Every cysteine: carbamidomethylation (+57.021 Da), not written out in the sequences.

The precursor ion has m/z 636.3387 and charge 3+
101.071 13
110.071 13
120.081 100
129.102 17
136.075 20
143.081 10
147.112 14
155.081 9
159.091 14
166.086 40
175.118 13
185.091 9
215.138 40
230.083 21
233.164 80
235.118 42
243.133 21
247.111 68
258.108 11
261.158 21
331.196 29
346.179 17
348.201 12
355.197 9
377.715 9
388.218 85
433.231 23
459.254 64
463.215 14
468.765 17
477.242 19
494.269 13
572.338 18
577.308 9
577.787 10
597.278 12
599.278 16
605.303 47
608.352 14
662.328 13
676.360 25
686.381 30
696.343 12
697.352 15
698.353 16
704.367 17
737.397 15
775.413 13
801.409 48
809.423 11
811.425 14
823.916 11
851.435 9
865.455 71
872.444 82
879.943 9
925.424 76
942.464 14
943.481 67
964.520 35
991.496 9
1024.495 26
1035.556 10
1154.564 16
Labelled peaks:
imm(Q) 101.07
imm(H) 110.07
imm(F) 120.08
y1-H2O 129.10
int. AA 143.08
y1 147.11
int. GP 155.08
int. PS 185.09
int. IE-CO 215.14
a2 233.16
int. PH 235.12
int. IE 243.13
int. EQ 258.11
b2 261.16
y3 331.20
int. LPH 348.20
y4 388.22
b7(2+) 433.23
y5 459.25
int. PHIE 477.24
y6 572.34
int. PHIEQ 605.30
b5 608.35
y7 686.38
y14-NH3(2+) 698.35
int. PHIEQV 704.37
b6 737.40
y8 801.41
b7 865.46
y9 872.44
y10 943.48
b8 964.52
b9 1035.56
Interpretation: FLPHIEQVAADNLAGPSK [0.99]
Chemical formula: C86H135N23O26
Monoisotopic mass: 1905.9949 Da
Matched intensity: 66%
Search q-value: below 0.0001
Protein's organism: Marchantia polymorpha
Residues whose order the peaks leave open: F1-L2, P3-I5, P16-S17

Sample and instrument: Species sampled: Marchantia polymorpha. Experimental condition: run type: fraction series; material: thallus with rhizoids; pooled conditions: Tak-1, Tak-2, Mpfer-1, Mpmri-1; extract: strong cation exchange fractionation; fraction: SCX fraction 8. Proteolysis was carried out with trypsin. Precursors were fragmented using HCD; instrument: Q Exactive Plus.